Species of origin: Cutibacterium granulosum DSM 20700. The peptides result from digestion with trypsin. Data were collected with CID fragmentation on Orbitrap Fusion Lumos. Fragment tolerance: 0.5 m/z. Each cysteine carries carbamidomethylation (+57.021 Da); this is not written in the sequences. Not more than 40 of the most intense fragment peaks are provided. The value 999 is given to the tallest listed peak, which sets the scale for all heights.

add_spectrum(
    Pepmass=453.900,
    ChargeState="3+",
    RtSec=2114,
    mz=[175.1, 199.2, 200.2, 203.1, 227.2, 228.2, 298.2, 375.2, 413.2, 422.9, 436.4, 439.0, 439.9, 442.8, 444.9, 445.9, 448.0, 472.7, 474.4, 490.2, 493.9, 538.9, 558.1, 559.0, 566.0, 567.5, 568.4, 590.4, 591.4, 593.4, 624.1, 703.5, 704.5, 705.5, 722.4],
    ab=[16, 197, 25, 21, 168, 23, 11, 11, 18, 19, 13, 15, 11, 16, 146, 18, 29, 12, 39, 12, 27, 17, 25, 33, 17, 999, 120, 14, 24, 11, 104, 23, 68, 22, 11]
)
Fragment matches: y9^2+ 567.5 | a2 199.2 | b2 227.2 | y10^2+ 624.1 | prec-18^3+ 448.0
Leading candidate: LLGEAYNWHTR
How sure: firm
Modifications: none
Chemical formula: C62H90N18O17
Intensity explained: 64%
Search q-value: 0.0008
Specificity: one end was not made by the enzyme